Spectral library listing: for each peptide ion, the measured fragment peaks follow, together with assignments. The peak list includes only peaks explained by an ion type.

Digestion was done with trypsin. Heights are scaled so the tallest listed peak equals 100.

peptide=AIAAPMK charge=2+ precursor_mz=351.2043
115.0869	2	int. AA-CO
129.1022	10	y1-H2O
130.0863	6	y1-NH3
143.0815	2	int. AA
147.1126	19	y1
157.1334	100	a2
169.0971	1	int. AP
185.1283	19	b2
201.1054	16	int. PM-CO
229.1002	14	int. PM
240.1339	9	int. AAP
256.1657	3	b3
260.1425	2	y2-H2O
278.1529	13	y2
357.1949	5	y3-H2O
371.1741	3	int. AAPM
375.2054	93	y3
428.2326	1	y4-H2O
446.2420	14	y4
517.2791	51	y5
630.3637	3	y6
Est. probability: 99%

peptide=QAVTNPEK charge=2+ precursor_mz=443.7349
129.1023	24	y1-H2O
130.0863	23	y1-NH3
147.1128	36	y1
172.1079	17	a2
182.0924	26	b2-H2O
183.0763	10	b2-NH3
199.1075	8	int. PE-CO
200.1027	8	b2
216.0981	11	int. TN
227.1024	21	int. PE
276.1553	9	y2
281.1603	10	b3-H2O
282.1446	10	b3-NH3
355.1971	9	y3-H2O
373.2077	100	y3
383.1911	9	b4-NH3
434.7293	67	parent-H2O(2+)
470.2235	9	y4-NH3
487.2504	27	y4
496.2510	56	b5-H2O
588.2980	74	y5
687.3663	44	y6
722.3458	12	b7-H2O
758.4030	11	y7
Est. probability: 99%